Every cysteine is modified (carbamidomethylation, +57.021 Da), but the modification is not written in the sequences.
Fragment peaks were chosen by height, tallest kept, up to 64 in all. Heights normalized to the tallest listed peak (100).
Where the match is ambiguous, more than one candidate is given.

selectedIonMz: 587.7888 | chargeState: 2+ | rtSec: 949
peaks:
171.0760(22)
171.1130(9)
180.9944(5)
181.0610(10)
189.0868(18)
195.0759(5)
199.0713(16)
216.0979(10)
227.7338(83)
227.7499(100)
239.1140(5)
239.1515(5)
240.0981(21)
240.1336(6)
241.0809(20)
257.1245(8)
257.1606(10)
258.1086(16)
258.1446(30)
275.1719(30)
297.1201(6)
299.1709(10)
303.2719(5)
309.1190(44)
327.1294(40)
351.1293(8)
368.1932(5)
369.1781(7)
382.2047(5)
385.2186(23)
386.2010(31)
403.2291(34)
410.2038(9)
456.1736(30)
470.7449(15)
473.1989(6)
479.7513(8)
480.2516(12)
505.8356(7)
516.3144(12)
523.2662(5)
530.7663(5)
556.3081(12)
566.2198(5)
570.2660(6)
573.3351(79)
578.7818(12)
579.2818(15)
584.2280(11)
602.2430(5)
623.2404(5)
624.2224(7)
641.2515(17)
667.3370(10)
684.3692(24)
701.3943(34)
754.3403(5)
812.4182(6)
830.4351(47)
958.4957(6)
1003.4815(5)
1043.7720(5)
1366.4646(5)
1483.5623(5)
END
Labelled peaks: 275.1719 -> y2; 403.2291 -> y3; 516.3144 -> y4; 573.3351 -> y5; 701.3943 -> y6; 830.4351 -> y7; 958.4957 -> y8; 479.7513 -> y8(2+); 523.2662 -> y9(2+); 602.2430 -> b5; 257.1606 -> y2-18; 258.1446 -> y2-17; 385.2186 -> y3-18; 386.2010 -> y3-17; 556.3081 -> y5-17; 684.3692 -> y6-17; 470.7449 -> y8-18(2+); 199.0713 -> b2-18; 327.1294 -> b3-18; 456.1736 -> b4-18; 584.2280 -> b5-18; 641.2515 -> b6-18; 754.3403 -> b7-18; 189.0868 -> a2; 578.7818 -> p-18(2+); 171.1130 -> internal-GL; 216.0979 -> internal-SQ; 240.0981 -> internal-QE-18; 257.1245 -> internal-QQ; 258.1086 -> internal-QE; 299.1709 -> internal-QGL; 473.1989 -> internal-SQEQ; 579.2818 -> p-18(2+)+i
Best match: ESQEQGLQQK
Confidence: 0.99
Alternative assignments: nothing close
Elemental formula: C47H79N15O20
Precursor error: +0.4 ppm
Intensity explained: 60%
Residues the ladder does not order: Q9-K10

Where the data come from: The digesting enzyme was trypsin. Fragmentation by HCD.